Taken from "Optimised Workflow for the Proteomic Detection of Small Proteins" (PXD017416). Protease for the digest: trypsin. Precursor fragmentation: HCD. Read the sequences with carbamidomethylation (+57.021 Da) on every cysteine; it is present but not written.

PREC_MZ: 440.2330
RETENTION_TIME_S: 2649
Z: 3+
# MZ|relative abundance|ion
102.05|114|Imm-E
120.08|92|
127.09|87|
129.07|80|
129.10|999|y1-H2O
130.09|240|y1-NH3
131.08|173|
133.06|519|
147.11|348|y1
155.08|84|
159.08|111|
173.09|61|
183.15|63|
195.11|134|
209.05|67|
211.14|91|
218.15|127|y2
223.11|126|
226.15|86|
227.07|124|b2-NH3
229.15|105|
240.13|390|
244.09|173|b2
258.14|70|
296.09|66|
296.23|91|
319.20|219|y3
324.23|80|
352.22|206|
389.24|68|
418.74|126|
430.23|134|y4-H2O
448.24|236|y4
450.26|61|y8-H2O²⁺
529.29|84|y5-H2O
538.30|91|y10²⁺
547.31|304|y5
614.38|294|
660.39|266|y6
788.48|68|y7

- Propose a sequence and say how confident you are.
  DQSAEKIVETAK (very strong, 99%)

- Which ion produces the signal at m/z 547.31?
  m/z 547.31 is y5: the last 5 residues (VETAK), charge 1+.

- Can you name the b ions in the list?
  b2.

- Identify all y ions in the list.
  y1, y2, y3, y4, y5, y6, y7 and y10.

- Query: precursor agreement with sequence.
  Calculation gives m/z 440.2331, hence an error of -0.3 ppm.